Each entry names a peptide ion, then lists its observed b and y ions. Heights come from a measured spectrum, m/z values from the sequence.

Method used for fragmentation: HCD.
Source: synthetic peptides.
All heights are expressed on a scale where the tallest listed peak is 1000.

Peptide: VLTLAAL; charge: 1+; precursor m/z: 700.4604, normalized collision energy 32
(132.102, 60) "y1"
(203.139, 180) "y2"
(213.160, 420) "b2"
(274.176, 130) "y3"
(314.207, 1000) "b3"
(387.260, 50) "y4"
(427.292, 120) "b4"
(498.329, 230) "b5"
(569.366, 110) "b6"

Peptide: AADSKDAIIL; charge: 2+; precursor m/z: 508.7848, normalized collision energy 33
(132.102, 560) "y1"
(143.081, 150) "b2"
(245.186, 350) "y2"
(258.108, 60) "b3"
(345.140, 60) "b4"
(473.235, 110) "b5"
(588.262, 220) "b6"
(659.299, 700) "b7"
(759.461, 10) "y7"
(772.384, 1000) "b8"
(874.488, 40) "y8"
(885.468, 160) "b9"

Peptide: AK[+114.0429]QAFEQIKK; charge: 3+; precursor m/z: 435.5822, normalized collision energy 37
(147.113, 540) "y1"
(157.595, 10) "b2 2+"
(194.650, 10) "y3 2+"
(221.624, 40) "b3 2+"
(258.679, 20) "y4 2+"
(275.208, 1000) "y2"
(314.182, 400) "b2"
(388.292, 380) "y3"
(395.198, 50) "b6 2+"
(396.734, 130) "y6 2+"
(432.253, 60) "y7 2+"
(442.241, 480) "b3"
(513.278, 200) "b4"
(516.350, 230) "y4"
(645.393, 370) "y5"
(660.346, 50) "b5"
(789.389, 10) "b6"
(792.461, 200) "y6"
(863.499, 160) "y7"
(991.557, 50) "y8"

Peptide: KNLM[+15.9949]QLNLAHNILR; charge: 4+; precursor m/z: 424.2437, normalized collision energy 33
(175.119, 660) "y1"
(243.145, 100) "b2"
(252.136, 220) "b4 2+"
(288.203, 300) "y2"
(316.165, 80) "b5 2+"
(326.698, 1000) "y5 2+"
(356.229, 600) "b3"
(362.217, 700) "y6 2+"
(372.707, 20) "b6 2+"
(401.287, 260) "y3"
(418.759, 370) "y7 2+"
(475.780, 780) "y8 2+"
(503.265, 350) "b4"
(507.285, 20) "b13 3+"
(515.330, 950) "y4"
(521.789, 20) "b9 2+"
(532.322, 180) "y9 2+"
(631.323, 350) "b5"
(652.389, 750) "y5"
(723.426, 660) "y6"
(744.407, 30) "b6"
(836.510, 70) "y7"
(950.553, 50) "y8"

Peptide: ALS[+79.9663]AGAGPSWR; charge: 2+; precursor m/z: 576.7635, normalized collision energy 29
(175.119, 70) "y1"
(185.128, 160) "b2"
(301.656, 30) "y5 2+"
(337.174, 20) "y6 2+"
(352.127, 90) "b3"
(361.198, 40) "y2"
(365.685, 30) "y7 2+"
(448.230, 20) "y3"
(545.283, 260) "y4"
(602.305, 710) "y5"
(673.342, 420) "y6"
(730.363, 1000) "y7"
(801.400, 240) "y8"
(968.399, 220) "y9"

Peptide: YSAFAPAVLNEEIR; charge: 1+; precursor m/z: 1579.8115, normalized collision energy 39
(175.119, 1000) "y1"
(251.103, 200) "b2"
(288.203, 910) "y2"
(322.140, 340) "b3"
(417.246, 400) "y3"
(469.208, 230) "b4"
(540.245, 140) "b5"
(546.288, 180) "y4"
(637.298, 120) "b6"
(660.331, 120) "y5"
(708.335, 110) "b7"
(773.415, 150) "y6"
(872.484, 60) "y7"
(1040.573, 230) "y9"
(1111.611, 140) "y10"
(1329.716, 60) "y12"

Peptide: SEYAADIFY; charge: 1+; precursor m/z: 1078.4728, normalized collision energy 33
(217.082, 460) "b2"
(329.150, 240) "y2"
(380.145, 1000) "b3"
(451.182, 540) "b4"
(522.219, 280) "b5"
(637.246, 600) "b6"
(750.330, 90) "b7"

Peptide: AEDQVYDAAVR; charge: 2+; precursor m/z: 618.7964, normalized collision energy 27
(175.119, 50) "y1"
(201.087, 260) "b2"
(274.187, 40) "y2"
(316.114, 100) "b3"
(345.224, 60) "y3"
(347.680, 10) "y6 2+"
(416.262, 140) "y4"
(444.173, 170) "b4"
(461.243, 10) "y8 2+"
(518.757, 30) "y9 2+"
(531.289, 220) "y5"
(543.241, 130) "b5"
(694.352, 1000) "y6"
(706.304, 10) "b6"
(793.420, 430) "y7"
(921.479, 100) "y8"
(1036.506, 270) "y9"

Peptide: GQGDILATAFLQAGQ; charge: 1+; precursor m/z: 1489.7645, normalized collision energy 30
(147.076, 133) "y1"
(186.087, 222) "b2"
(204.098, 156) "y2"
(275.135, 367) "y3"
(358.136, 378) "b4"
(403.194, 678) "y4"
(471.220, 456) "b5"
(516.278, 489) "y5"
(584.304, 544) "b6"
(655.341, 800) "b7"
(663.346, 300) "y6"
(734.383, 289) "y7"
(756.389, 544) "b8"
(827.426, 667) "b9"
(835.431, 322) "y8"
(974.494, 1000) "b10"
(1087.578, 333) "b11"
(1215.637, 278) "b12"

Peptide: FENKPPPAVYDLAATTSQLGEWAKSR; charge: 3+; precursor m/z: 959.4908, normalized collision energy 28
(175.119, 60) "y1"
(277.118, 133) "b2"
(390.246, 60) "y3"
(391.161, 108) "b3"
(519.256, 120) "b4"
(616.309, 72) "b5"
(629.809, 84) "b11 2+"
(631.828, 48) "y11 2+"
(647.362, 48) "y5"
(717.870, 36) "y13 2+"
(833.426, 120) "y7"
(946.510, 84) "y8"
(980.520, 84) "b9"
(1074.569, 72) "y9"
(1082.555, 72) "y20 2+"
(1131.082, 205) "y21 2+"
(1161.601, 120) "y10"
(1179.608, 1000) "y22 2+"
(1243.656, 36) "y23 2+"
(1262.649, 96) "y11"
(1363.696, 72) "y12"
(1434.734, 72) "y13"
(1505.771, 48) "y14"

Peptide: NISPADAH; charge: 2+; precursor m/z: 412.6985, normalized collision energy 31
(156.077, 1000) "y1"
(227.114, 600) "y2"
(228.134, 380) "b2"
(255.619, 210) "y5 2+"
(315.166, 110) "b3"
(342.141, 340) "y3"
(413.178, 240) "y4"
(510.231, 430) "y5"
(597.263, 630) "y6"

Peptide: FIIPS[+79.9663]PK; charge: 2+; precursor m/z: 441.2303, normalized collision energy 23
(147.113, 90) "y1"
(244.166, 80) "y2"
(261.160, 710) "b2"
(311.154, 60) "y5 2+"
(374.244, 100) "b3"
(411.164, 40) "y3"
(508.217, 520) "y4"
(621.301, 1000) "y5"
(734.385, 120) "y6"

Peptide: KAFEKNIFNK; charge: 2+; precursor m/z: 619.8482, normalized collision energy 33
(147.113, 621) "y1"
(200.139, 276) "b2"
(261.156, 1000) "y2"
(408.224, 448) "y3"
(476.250, 310) "b4"
(520.282, 172) "y8 2+"
(555.801, 345) "y9 2+"
(604.345, 345) "b5"
(635.351, 310) "y5"
(718.388, 172) "b6"
(763.446, 621) "y6"
(831.472, 241) "b7"
(892.489, 345) "y7"
(978.541, 414) "b8"
(1039.557, 896) "y8"
(1110.594, 724) "y9"

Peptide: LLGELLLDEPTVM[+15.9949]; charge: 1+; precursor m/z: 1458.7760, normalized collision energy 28
(166.053, 40) "y1"
(227.175, 40) "b2"
(265.122, 90) "y2"
(366.169, 30) "y3"
(413.239, 170) "b4"
(463.222, 1000) "y4"
(526.324, 260) "b5"
(592.265, 100) "y5"
(639.408, 330) "b6"
(707.292, 20) "y6"
(752.492, 110) "b7"
(820.376, 70) "y7"
(867.519, 140) "b8"
(933.460, 40) "y8"
(996.561, 180) "b9"
(1046.544, 10) "y9"
(1093.614, 10) "b10"
(1194.662, 20) "b11"
(1232.608, 10) "y11"
(1293.730, 30) "b12"